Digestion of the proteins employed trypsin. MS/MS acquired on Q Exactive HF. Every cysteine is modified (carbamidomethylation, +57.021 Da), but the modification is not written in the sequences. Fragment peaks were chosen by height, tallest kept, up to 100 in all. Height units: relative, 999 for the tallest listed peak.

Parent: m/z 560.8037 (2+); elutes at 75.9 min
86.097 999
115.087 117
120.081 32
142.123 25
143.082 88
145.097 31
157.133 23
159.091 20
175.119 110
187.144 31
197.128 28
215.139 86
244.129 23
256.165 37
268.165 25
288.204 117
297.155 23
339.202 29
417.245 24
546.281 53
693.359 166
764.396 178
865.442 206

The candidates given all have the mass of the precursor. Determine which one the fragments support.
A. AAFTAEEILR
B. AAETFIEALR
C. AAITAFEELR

C, i.e. AAITAFEELR. Count of matched b and y ions: 3 for A, 3 for B and 9 for C.

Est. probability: 0.99
Fragment annotation: 86.097 L/I immonium, 115.087 a2, 120.081 F immonium, 143.082 b2, 175.119 y1, 187.144 internal-IT-CO, 197.128 internal-IT-H2O, 215.139 internal-IT, 256.165 b3, 288.204 y2, 339.202 b4-H2O, 417.245 y3, 546.281 y4, 693.359 y5, 764.396 y6, 865.442 y7